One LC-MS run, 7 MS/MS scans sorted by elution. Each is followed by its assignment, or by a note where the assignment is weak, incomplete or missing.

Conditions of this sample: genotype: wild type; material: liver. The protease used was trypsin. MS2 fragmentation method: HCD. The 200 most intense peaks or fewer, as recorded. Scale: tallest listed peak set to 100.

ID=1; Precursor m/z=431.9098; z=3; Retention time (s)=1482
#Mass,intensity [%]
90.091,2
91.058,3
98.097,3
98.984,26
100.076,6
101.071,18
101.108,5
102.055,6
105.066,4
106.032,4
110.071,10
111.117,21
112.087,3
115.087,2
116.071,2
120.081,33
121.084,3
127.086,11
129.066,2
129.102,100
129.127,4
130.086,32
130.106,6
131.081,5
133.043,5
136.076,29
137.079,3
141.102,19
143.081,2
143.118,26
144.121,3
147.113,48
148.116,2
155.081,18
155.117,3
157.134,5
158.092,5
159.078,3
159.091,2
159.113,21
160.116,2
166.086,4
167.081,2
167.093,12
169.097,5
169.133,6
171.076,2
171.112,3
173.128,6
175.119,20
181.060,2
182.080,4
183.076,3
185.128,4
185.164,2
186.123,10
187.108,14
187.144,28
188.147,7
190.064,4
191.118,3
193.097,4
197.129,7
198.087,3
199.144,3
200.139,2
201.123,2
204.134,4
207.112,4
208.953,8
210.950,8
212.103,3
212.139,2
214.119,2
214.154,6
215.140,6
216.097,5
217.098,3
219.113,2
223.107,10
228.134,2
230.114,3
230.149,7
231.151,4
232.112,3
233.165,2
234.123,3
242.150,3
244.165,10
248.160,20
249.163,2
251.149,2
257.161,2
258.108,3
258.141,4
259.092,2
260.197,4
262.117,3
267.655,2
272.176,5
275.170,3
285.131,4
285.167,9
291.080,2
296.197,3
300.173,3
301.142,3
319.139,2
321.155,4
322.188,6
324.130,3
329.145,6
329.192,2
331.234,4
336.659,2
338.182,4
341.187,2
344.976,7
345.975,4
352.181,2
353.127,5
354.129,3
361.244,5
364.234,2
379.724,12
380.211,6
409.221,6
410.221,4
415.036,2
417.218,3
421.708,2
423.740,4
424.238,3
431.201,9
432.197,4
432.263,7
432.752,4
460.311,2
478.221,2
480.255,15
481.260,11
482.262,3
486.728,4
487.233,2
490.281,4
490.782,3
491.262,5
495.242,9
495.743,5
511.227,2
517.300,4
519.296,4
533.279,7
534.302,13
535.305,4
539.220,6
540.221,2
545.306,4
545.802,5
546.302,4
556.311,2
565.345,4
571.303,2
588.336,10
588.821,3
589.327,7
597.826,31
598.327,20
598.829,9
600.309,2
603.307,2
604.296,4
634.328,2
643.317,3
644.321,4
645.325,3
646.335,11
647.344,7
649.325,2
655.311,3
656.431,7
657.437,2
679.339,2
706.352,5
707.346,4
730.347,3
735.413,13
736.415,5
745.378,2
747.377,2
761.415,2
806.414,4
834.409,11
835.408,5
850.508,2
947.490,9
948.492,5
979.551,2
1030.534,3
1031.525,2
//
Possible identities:
1. VSQEH(+57.02)PVVLTK - 0.65
2. VSQE(+57.02)HPVVLTK - 0.10
Fragment assignments (best match): 101.071 immonium Q | 101.108 immonium K | 102.055 immonium E | 110.071 immonium H | 116.071 y2-NH3(2+) | 129.102 y1-H2O | 130.086 y1-NH3 | 130.106 y1-H2O 13C | 147.113 y1 | 148.116 y1 13C | 159.113 a2 | 160.116 a2 13C | 169.097 b2-H2O | 187.108 b2 | 230.149 y2-H2O | 248.160 y2 | 249.163 y2 13C | 296.197 int PVV | 361.244 y3 | 460.311 y4 | 490.281 y8(2+) | 490.782 y8(2+) 13C | 539.220 int SQEH(+57.02) | 540.221 int SQEH(+57.02) 13C | 545.306 y9-H2O(2+) | 545.802 y9-NH3(2+) | 546.302 y9-NH3(2+) 13C | 588.821 y10-H2O(2+) | 597.826 y10(2+) | 598.327 y10(2+) 13C | 598.829 y10(2+) 13C2 | 656.431 y6 | 657.437 y6 13C | 806.414 a7 | 834.409 b7 | 835.408 b7 13C | 850.508 y7 | 979.551 y8

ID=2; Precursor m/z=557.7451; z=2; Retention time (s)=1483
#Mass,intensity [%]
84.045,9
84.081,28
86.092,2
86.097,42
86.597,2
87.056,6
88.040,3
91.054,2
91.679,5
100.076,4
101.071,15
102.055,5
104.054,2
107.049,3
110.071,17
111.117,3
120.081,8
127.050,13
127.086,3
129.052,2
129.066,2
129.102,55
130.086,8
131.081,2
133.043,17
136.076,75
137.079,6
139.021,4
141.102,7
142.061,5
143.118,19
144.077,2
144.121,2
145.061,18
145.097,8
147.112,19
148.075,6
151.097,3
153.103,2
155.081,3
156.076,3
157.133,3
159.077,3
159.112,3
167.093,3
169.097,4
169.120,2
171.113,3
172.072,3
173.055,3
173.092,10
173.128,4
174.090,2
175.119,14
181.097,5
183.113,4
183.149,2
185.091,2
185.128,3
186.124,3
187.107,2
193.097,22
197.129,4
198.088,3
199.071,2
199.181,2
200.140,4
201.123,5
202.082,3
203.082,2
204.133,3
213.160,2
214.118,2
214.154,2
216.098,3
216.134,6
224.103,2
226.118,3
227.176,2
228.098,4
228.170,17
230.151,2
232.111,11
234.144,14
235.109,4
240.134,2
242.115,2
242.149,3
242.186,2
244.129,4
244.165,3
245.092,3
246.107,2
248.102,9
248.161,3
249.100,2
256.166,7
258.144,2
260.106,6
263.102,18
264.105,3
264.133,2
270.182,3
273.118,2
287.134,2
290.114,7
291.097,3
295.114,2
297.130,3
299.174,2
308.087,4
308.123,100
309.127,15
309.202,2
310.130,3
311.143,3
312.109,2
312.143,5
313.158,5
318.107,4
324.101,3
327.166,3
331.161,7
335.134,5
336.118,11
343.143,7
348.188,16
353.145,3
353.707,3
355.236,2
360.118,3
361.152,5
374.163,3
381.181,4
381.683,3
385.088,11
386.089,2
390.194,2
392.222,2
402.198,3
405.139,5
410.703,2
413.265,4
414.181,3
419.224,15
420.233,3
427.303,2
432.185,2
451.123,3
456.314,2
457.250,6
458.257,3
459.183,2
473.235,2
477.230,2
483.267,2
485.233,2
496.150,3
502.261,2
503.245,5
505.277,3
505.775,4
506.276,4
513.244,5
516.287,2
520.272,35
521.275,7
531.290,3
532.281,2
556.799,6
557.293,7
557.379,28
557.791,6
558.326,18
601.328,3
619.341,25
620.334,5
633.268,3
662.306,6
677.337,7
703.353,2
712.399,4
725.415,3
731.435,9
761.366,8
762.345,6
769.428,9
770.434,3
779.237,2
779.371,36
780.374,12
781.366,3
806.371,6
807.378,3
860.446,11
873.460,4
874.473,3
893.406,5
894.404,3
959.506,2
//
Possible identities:
1. (+57.02)-DYC(+57.02)VTANSK - 0.80
2. D(+57.02)YC(+57.02)VTANSK - 0.10
Fragment assignments (best match): 84.081 immonium K-NH3 | 87.056 immonium N | 88.040 immonium D | 129.102 y1-H2O | 130.086 y1-NH3 | 133.043 immonium C(cam) | 136.076 immonium Y | 137.079 immonium Y 13C | 145.061 a1 | 147.112 y1 | 173.055 b1 | 216.134 y2-H2O | 234.144 y2 | 273.118 int ANS | 287.134 int TAN | 308.123 a2 | 309.127 a2 13C | 310.130 a2 13C2 | 318.107 b2-H2O | 331.161 y3-NH3 | 336.118 b2 | 343.143 int C(+57.02)VT-H2O | 348.188 y3 | 361.152 int C(+57.02)VT | 374.163 int TANS | 381.181 y7-H2O(2+) | 381.683 y7-H2O(2+) 13C | 402.198 y4-NH3 | 419.224 y4 | 496.150 b3 | 502.261 y5-H2O | 503.245 y5-NH3 | 520.272 y5 | 521.275 y5 13C | 601.328 y6-H2O | 619.341 y6 | 761.366 y7-H2O | 762.345 y7-NH3 | 779.371 y7 | 780.374 y7 13C

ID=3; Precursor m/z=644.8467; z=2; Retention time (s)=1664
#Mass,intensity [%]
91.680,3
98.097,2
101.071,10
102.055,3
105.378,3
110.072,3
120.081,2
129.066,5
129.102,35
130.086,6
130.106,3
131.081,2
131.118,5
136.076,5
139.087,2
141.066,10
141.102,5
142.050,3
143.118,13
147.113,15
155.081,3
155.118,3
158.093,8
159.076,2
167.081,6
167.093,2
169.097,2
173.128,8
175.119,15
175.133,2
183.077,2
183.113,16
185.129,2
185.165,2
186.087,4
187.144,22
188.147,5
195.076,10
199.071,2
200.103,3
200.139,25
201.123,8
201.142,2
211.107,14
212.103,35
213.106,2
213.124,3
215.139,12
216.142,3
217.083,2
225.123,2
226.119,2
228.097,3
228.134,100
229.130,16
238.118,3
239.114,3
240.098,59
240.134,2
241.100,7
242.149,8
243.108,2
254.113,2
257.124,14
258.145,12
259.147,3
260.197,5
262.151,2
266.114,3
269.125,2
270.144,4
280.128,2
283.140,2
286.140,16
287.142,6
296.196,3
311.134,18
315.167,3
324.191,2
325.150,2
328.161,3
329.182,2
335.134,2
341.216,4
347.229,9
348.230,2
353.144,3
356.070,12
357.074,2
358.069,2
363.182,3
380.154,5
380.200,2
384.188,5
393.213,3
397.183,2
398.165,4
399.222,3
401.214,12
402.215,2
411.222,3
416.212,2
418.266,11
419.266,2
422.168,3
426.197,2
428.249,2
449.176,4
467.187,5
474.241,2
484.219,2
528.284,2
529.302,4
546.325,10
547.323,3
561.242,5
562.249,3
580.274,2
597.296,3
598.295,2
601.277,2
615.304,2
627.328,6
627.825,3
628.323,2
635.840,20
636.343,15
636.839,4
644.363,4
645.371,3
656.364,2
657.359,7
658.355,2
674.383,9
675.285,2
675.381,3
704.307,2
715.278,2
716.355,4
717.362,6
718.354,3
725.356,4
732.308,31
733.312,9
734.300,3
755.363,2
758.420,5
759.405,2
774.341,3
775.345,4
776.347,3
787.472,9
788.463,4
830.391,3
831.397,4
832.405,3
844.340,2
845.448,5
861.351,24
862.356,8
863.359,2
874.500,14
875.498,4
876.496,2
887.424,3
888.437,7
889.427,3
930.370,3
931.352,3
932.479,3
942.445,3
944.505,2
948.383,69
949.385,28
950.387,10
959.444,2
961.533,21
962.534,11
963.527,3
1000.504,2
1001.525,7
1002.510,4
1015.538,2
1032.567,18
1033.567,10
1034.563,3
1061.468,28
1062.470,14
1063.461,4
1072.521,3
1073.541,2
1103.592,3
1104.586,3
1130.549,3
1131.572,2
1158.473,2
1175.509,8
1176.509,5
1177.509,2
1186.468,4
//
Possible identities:
1. (+57.02)-QAASSLQQASLK - 0.75
Fragment assignments: 101.071 immonium Q | 129.102 y1-H2O | 130.086 y1-NH3 | 130.106 y1-H2O 13C | 147.113 y1 | 158.093 a1 | 186.087 b1 | 229.130 a2 | 239.114 b2-H2O | 240.098 b2-NH3 | 241.100 b2-NH3 13C | 257.124 b2 | 260.197 y2 | 311.134 b3-NH3 | 328.161 b3 | 329.182 y6-NH3(2+) | 347.229 y3 | 348.230 y3 13C | 397.183 b4-H2O | 398.165 b4-NH3 | 416.212 int SSLQ | 418.266 y4 | 419.266 y4 13C | 484.219 b5-H2O | 529.302 y5-NH3 | 546.325 y5 | 597.296 b6-H2O | 598.295 b6-H2O 13C | 615.304 b6 | 635.840 precursor-H2O(2+) | 636.343 precursor-H2O(2+) 13C | 636.839 precursor-H2O(2+) 13C2 | 657.359 y6-NH3 | 674.383 y6 | 675.381 y6 13C | 725.356 b7-H2O | 787.472 y7 | 874.500 y8 | 875.498 y8 13C | 876.496 y8 13C2 | 944.505 y9-NH3 | 961.533 y9 | 962.534 y9 13C | 1015.538 y10-NH3 | 1032.567 y10 | 1033.567 y10 13C | 1034.563 y10 13C2

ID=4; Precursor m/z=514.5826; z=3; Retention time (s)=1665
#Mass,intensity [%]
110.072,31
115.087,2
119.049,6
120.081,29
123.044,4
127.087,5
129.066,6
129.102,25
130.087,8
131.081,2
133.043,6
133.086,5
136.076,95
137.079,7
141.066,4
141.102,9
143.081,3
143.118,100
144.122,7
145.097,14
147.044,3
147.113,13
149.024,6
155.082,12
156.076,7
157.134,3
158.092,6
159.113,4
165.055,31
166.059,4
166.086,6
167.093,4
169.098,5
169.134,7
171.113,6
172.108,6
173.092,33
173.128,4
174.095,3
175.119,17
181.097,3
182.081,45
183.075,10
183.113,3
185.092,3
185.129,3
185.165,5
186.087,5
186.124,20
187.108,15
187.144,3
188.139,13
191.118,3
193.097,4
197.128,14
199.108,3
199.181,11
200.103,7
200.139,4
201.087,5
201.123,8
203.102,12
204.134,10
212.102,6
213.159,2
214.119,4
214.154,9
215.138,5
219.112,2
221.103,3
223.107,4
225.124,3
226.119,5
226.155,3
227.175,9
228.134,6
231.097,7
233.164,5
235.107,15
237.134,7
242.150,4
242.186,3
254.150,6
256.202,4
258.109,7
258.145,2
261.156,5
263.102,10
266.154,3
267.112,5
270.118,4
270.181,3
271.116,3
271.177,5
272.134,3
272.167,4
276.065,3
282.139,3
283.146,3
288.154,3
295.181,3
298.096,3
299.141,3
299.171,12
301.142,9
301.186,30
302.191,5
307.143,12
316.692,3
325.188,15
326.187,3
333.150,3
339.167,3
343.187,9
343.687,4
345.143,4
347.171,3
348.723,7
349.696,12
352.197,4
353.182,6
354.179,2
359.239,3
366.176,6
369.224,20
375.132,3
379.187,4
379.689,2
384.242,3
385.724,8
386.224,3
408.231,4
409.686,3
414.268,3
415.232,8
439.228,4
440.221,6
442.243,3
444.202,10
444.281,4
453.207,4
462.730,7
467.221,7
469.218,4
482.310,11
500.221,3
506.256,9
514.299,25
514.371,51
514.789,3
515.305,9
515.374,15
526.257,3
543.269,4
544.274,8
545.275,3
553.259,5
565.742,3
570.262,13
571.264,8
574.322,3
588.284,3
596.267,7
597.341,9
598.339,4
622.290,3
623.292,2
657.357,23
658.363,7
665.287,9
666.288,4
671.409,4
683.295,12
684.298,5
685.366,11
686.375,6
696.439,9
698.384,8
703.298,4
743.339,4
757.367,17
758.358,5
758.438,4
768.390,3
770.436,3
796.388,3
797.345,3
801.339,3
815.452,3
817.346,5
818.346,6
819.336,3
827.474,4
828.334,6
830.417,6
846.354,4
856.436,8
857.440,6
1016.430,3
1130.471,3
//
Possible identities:
1. (+57.02)-LQINAQNC(+57.02)VHC(+57.02)K - 0.75
Fragment assignments: 110.072 immonium H | 129.102 y1-H2O | 130.087 y1-NH3 | 133.043 immonium C(cam) | 143.118 a1 | 144.122 a1 13C | 147.113 y1 | 171.113 b1 | 271.177 a2 | 299.171 b2 | 307.143 y2 | 444.202 y3 | 543.269 y4 | 565.742 y9(2+) | 597.341 b5 | 598.339 b5 13C | 622.290 y10(2+) | 703.298 y5 | 817.346 y6

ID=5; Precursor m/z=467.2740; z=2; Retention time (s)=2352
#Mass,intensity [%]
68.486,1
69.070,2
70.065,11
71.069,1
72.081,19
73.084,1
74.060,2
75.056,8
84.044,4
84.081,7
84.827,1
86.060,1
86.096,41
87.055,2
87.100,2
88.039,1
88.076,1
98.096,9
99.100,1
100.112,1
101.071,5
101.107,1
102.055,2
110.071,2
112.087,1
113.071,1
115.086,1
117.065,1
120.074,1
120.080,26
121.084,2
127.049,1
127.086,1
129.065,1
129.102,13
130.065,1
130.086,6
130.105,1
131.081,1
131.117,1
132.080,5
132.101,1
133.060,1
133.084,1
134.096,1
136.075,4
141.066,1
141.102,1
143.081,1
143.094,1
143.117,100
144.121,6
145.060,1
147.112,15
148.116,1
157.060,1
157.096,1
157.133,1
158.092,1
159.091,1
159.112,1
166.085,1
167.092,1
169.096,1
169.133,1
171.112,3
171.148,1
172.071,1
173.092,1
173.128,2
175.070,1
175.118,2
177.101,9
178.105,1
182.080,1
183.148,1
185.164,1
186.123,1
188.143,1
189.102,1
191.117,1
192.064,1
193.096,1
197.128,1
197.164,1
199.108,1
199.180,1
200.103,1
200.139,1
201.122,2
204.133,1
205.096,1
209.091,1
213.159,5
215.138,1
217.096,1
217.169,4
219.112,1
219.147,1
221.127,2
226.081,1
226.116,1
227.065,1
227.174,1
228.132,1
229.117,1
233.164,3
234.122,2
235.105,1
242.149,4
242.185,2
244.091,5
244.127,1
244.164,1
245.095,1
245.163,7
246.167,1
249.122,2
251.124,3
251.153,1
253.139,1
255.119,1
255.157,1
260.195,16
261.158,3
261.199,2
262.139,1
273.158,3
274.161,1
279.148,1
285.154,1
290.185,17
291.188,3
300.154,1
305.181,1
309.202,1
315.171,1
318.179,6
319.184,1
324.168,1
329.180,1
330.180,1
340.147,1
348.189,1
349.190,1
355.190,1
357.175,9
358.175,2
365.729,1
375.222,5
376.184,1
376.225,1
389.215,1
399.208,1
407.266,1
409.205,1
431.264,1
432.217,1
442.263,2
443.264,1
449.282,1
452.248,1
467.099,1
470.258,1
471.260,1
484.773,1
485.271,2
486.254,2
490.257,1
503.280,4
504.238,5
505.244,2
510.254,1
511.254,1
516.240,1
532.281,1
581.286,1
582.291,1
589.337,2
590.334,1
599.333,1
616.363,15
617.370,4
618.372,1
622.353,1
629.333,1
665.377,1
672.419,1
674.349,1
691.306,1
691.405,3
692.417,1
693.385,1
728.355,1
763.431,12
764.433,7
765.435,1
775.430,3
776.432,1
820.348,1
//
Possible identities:
1. (+57.02)-IFLQDIK - 0.90
Fragment assignments: 84.044 immonium Q-NH3 | 84.081 immonium K-NH3 | 86.096 immonium L/I | 87.100 immonium L/I 13C | 88.039 immonium D | 101.071 immonium Q | 101.107 immonium K | 120.080 immonium F | 121.084 immonium F 13C | 129.102 y1-H2O | 130.086 y1-NH3 | 130.105 y1-H2O 13C | 143.117 a1 | 144.121 a1 13C | 147.112 y1 | 148.116 y1 13C | 171.112 b1 | 201.122 int DI-CO | 229.117 int DI | 233.164 int FL-CO | 242.149 int LQ | 242.185 y2-H2O | 244.091 int QD | 245.095 int QD 13C | 260.195 y2 | 261.158 int FL | 261.199 y2 13C | 290.185 a2 | 291.188 a2 13C | 318.179 b2 | 319.184 b2 13C | 357.175 int LQD | 358.175 int LQD 13C | 375.222 y3 | 376.225 y3 13C | 389.215 int FLQ | 431.264 b3 | 470.258 int LQDI | 471.260 int LQDI 13C | 485.271 y4-H2O | 486.254 y4-NH3 | 503.280 y4 | 599.333 y5-NH3 | 616.363 y5 | 617.370 y5 13C | 618.372 y5 13C2 | 674.349 b5 | 763.431 y6 | 764.433 y6 13C | 765.435 y6 13C2

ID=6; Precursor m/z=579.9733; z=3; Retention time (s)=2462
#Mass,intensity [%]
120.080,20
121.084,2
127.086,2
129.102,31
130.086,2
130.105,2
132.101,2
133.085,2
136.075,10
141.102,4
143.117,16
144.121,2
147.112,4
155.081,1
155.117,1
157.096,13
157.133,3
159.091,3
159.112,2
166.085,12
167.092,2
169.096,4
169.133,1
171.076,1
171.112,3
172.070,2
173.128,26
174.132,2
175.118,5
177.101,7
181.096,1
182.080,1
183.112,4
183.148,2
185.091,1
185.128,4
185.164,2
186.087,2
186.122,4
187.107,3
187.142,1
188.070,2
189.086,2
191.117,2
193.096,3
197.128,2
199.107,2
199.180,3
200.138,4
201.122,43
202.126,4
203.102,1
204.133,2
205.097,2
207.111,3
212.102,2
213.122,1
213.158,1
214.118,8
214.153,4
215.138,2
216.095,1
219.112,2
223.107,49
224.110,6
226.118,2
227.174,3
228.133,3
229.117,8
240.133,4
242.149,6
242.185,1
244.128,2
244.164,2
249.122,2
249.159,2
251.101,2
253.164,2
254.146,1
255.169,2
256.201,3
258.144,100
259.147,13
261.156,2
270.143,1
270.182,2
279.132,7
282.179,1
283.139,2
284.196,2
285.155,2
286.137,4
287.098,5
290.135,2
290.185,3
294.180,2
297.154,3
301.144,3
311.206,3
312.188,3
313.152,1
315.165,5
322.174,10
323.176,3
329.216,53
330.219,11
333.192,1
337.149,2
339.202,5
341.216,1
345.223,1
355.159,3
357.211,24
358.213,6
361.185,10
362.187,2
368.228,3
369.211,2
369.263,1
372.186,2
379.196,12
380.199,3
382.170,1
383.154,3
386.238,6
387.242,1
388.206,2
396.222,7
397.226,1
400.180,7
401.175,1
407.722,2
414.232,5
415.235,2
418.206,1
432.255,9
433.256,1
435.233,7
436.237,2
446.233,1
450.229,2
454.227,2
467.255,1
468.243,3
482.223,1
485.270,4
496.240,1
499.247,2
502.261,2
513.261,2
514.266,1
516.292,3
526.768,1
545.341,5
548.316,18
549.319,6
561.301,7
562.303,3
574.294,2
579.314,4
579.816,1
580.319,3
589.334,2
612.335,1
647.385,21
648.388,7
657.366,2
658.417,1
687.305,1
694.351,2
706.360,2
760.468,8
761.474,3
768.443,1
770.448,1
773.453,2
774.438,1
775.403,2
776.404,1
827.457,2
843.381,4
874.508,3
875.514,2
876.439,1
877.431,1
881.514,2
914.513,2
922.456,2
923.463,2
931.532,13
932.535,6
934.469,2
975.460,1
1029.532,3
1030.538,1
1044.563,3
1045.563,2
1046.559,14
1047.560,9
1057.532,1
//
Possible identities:
1. (+57.02)-VSISTMTSTDLLSAVR - 0.40
Fragment assignments: 129.102 a1 | 130.105 a1 13C | 157.096 b1 | 175.118 y1 | 226.118 b2-H2O | 244.128 b2 | 329.216 a3 | 330.219 a3 13C | 339.202 b3-H2O | 345.223 y3 | 357.211 b3 | 358.213 b3 13C | 432.255 y4 | 433.256 y4 13C | 545.341 y5 | 574.294 precursor-NH3(3+) | 658.417 y6 | 773.453 y7 | 1044.563 y10-H2O | 1045.563 y10-H2O 13C

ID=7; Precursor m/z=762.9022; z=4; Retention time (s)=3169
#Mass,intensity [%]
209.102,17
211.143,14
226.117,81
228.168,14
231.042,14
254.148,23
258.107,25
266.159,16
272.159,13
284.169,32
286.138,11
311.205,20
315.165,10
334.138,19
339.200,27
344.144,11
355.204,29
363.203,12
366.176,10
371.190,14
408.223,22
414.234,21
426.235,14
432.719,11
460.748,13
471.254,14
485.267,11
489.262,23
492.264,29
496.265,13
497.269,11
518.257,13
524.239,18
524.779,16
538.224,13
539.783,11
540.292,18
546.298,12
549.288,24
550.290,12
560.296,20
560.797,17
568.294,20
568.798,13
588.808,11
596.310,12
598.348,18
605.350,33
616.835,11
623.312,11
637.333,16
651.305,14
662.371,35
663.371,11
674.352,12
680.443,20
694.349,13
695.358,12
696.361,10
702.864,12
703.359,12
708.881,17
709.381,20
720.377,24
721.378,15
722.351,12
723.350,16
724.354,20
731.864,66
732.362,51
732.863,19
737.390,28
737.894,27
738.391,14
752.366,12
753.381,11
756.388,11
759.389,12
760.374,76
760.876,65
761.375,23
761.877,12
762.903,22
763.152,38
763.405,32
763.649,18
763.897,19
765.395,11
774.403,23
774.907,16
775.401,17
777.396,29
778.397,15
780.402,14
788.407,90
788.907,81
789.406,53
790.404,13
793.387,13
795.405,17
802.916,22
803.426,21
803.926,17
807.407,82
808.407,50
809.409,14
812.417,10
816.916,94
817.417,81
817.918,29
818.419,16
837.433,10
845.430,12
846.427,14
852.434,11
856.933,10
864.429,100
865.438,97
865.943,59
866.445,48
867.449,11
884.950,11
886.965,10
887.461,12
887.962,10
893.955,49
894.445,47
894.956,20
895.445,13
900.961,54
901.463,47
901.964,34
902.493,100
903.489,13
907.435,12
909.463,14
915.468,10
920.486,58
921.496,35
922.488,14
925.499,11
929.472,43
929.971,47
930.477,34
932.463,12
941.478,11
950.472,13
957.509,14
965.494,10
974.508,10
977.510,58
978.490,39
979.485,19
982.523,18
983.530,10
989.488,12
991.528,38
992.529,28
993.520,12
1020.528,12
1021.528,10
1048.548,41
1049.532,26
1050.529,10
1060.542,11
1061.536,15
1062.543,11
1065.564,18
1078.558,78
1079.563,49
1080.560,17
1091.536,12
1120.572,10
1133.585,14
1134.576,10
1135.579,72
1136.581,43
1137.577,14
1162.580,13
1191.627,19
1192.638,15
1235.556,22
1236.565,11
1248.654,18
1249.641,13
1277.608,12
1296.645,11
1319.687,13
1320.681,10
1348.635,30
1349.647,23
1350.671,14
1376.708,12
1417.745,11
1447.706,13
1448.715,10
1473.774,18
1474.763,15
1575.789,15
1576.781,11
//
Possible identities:
1. KVADALANAAGHLDDLPGALSALSDLH(+57.02)AHK - 0.65
2. KVADALANAAGHLDDLPGALSALSD(+57.02)LHAHK - 0.10
Fragment assignments (best match): 211.143 b2-NH3 | 226.117 int PGA | 228.168 b2 | 254.148 int ALS-H2O | 258.107 int ADA | 266.159 y2-H2O | 272.159 int ALS | 284.169 y2 | 286.138 int VAD | 339.200 int LPGA | 344.144 int LDD | 355.204 y3 | 366.176 int HLD | 371.190 int ADAL | 414.234 b4 | 426.235 int PGALS | 432.719 y7(2+) | 485.267 b5 | 489.262 y8(2+) | 497.269 int PGALSA | 524.779 y9(2+) | 549.288 y4 | 550.290 y4 13C | 560.296 b12(2+) | 560.797 b12(2+) 13C | 568.294 y10(2+) | 568.798 y10(2+) 13C | 598.348 b6 | 616.835 b13(2+) | 662.371 y5 | 663.371 y5 13C | 674.352 b14(2+) | 723.350 b15-NH3(2+) | 731.864 b15(2+) | 732.362 b15(2+) 13C | 732.863 b15(2+) 13C2 | 737.390 y14(2+) | 737.894 y14(2+) 13C | 738.391 y14(2+) 13C2 | 759.389 y6-H2O | 760.374 y6-NH3 | 761.375 y6-NH3 13C | 762.903 precursor(4+) | 763.152 precursor(4+) 13C | 763.405 precursor(4+) 13C2 | 763.649 precursor(4+) 13C3 | 777.396 y6 | 778.397 y6 13C | 788.407 b16(2+) | 788.907 b16(2+) 13C | 789.406 b16(2+) 13C2 | 837.433 b9-NH3 | 846.427 y7-H2O | 856.933 b18-NH3(2+) | 864.429 y7 | 865.438 y7 13C | 866.445 y7 13C2 | 867.449 y7 13C3 | 900.961 b19(2+) | 901.463 b19(2+) 13C | 901.964 b19(2+) 13C2 | 925.499 b10 | 957.509 b20(2+) | 965.494 y18(2+) | 977.510 y8 | 982.523 b11 | 983.530 b11 13C | 1048.548 y9 | 1133.585 y22(2+) | 1135.579 y10 | 1136.581 y10 13C | 1137.577 y10 13C2 | 1248.654 y11 | 1319.687 y12 | 1320.681 y12 13C | 1376.708 y13 | 1473.774 y14 | 1575.789 b16 | 1576.781 b16 13C